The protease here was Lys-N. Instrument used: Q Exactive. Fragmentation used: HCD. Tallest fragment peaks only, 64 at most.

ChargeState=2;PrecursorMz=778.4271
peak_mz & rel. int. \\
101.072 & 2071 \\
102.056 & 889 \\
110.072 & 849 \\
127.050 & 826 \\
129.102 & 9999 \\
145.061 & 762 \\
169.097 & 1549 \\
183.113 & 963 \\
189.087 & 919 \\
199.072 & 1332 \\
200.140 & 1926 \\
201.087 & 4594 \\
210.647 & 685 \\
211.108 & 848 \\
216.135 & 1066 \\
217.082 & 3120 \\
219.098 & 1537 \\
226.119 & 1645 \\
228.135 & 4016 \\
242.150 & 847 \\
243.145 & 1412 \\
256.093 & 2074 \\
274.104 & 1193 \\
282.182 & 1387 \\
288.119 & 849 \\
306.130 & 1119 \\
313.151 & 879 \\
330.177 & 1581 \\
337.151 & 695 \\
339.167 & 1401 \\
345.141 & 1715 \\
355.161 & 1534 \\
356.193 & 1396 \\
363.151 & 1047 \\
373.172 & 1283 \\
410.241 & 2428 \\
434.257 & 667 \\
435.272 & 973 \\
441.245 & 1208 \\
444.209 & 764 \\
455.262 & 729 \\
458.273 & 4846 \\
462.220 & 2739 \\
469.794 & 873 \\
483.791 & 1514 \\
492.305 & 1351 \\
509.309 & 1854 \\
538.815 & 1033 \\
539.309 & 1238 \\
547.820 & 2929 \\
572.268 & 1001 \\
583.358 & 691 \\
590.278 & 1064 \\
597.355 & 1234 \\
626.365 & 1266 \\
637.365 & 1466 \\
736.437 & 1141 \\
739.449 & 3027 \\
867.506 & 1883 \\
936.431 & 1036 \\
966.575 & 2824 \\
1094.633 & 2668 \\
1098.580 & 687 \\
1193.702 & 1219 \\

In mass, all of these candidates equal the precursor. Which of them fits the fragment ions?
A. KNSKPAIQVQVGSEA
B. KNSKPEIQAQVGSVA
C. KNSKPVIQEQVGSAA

A (KNSKPAIQVQVGSEA).

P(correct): 99%
Labelled peaks: imm Q = 101.072, imm E = 102.056, internal GS-H2O = 127.050, internal GS = 145.061, internal PA = 169.097, internal SE-CO = 189.087, internal SE-H2O = 199.072, internal QV-CO = 200.140, y2-H2O = 201.087, internal SK = 216.135, internal SE = 217.082, y2 = 219.098, b2-NH3 = 226.119, internal QV = 228.135, internal IQ = 242.150, b2 = 243.145, internal GSE-H2O = 256.093, internal GSE = 274.104, internal PAI = 282.182, y3-H2O = 288.119, y3 = 306.130, b3-NH3 = 313.151, b3 = 330.177, y4-H2O = 345.141, internal QVQ = 356.193, y4 = 363.151, internal VGSE = 373.172, internal PAIQ = 410.241, b8++ = 434.257, b4-NH3 = 441.245, y5-H2O = 444.209, internal QVQV = 455.262, b4 = 458.273, y5 = 462.220, b9++ = 483.791, internal PAIQV = 509.309, b10-H2O++ = 538.815, b10-NH3++ = 539.309, b10++ = 547.820, y6-H2O = 572.268, y6 = 590.278, b11++ = 597.355, b6 = 626.365, internal PAIQVQ = 637.365, b7 = 739.449, b8 = 867.506, b9 = 966.575, b10 = 1094.633, y11 = 1098.580, b11 = 1193.702